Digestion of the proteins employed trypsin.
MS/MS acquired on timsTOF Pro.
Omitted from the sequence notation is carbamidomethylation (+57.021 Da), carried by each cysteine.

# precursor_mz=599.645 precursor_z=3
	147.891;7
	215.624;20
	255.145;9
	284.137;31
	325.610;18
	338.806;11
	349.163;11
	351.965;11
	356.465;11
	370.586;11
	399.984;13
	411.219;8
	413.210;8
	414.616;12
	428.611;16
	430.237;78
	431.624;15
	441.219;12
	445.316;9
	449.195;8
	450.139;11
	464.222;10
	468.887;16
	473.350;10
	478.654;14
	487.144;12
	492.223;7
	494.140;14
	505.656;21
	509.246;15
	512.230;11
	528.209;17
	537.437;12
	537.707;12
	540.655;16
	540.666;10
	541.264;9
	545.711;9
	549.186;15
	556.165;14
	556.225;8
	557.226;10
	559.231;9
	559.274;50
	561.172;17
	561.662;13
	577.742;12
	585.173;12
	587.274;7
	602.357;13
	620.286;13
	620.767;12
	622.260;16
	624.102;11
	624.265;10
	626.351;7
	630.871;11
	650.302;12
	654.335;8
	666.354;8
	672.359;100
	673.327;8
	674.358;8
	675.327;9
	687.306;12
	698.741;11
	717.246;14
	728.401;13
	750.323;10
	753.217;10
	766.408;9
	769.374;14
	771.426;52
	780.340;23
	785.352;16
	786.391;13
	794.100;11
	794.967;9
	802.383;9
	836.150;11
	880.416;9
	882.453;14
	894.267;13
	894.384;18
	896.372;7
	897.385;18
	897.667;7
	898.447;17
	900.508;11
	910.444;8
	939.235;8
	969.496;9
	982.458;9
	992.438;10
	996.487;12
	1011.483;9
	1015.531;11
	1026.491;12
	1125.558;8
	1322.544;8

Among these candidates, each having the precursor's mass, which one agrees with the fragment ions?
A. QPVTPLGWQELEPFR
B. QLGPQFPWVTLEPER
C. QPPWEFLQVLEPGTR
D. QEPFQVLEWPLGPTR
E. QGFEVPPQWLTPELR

The answer is QPPWEFLQVLEPGTR, option C. Per candidate, the matched b and y ions number 0 for A, 0 for B, 9 for C, 2 for D and 0 for E.

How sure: 99%
Peak assignments: y4^2 (215.624); y4-NH3 (413.210); y4 (430.237); b4-NH3 (492.223); b4 (509.246); y5-H2O (541.264); y5 (559.274); y6 (672.359); int PWEFL (673.327); y7 (771.426); b6 (785.352); b7-H2O (880.416); y8-NH3 (882.453); b8 (1026.491); b9 (1125.558)